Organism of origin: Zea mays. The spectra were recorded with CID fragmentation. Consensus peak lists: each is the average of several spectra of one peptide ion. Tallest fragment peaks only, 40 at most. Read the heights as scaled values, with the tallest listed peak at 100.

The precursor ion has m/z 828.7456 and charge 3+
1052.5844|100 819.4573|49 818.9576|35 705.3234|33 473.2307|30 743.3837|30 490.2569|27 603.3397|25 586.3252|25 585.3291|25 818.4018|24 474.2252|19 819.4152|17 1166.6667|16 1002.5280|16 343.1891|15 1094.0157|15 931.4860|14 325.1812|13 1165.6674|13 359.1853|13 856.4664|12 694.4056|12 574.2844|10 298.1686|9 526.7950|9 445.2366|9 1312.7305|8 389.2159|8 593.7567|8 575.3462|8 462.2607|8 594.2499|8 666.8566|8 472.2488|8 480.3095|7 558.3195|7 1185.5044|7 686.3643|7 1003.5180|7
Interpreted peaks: y5 = 574.2844, y6 = 705.3234, y7 = 818.4018, y8 = 931.4860, y9 = 1002.5280, y21^2 = 1094.0157, b3 = 298.1686, LIMN internal = 472.2488, y7 M+1 = 819.4152, y9 M+1 = 1003.5180
Proposed sequence: [Acetyl]-AALPLATAEAC[Carbamidomethyl]DANAALIMNGDLR
Estimated confidence: 90%
Formula: C104H174N30O36S2
Calculated mass: 2483.2148 Da
Backbone bonds with an ion: 6 of 23